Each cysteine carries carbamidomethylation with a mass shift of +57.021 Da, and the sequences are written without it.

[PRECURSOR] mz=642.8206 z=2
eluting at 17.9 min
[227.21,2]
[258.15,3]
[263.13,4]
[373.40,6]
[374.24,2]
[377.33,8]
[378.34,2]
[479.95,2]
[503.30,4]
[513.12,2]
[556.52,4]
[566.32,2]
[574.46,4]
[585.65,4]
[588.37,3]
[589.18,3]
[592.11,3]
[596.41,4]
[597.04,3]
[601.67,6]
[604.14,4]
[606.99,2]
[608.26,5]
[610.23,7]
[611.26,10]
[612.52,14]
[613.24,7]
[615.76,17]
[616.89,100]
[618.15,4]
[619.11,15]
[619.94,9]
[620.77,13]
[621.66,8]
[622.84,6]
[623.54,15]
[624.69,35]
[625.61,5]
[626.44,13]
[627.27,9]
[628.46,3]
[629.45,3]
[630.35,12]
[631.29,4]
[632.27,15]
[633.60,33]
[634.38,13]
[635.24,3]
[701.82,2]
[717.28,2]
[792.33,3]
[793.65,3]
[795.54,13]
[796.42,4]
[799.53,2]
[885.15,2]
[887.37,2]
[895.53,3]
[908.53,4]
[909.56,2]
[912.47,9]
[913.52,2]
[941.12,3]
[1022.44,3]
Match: VYNIGNNHPEK, high, 98%
Mods: none; Error: +0.6 ppm; Bond coverage: 5 of 10; Species: Eubacterium limosum; Observed mass: 1283.627 Da; Order not fixed by the main ion series: V1-Y2, G5-N6, N7-H8, P9-K11
Ion assignments:
b2: 263.13
y3: 373.40
b3: 377.33
b3 isotope: 378.34
y5: 624.69
y5 isotope: 625.61
precursor-H2O++: 633.60
y7: 795.54
y7 isotope: 796.42
b8-NH3: 895.53
y8: 908.53
y8 isotope: 909.56
b8: 912.47
b8 isotope: 913.52

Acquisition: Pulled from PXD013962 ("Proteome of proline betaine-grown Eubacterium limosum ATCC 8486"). The sample derives from Eubacterium limosum. Recorded for this sample: strain: ATCC 8486; material: cells; medium: defined medium with 50 mM proline betaine; treatment: growth substrate proline betaine. The digestion used trypsin. What were the spectra measured on? Orbitrap Fusion. Fragment masses are of low resolution, good to about 0.5 m/z.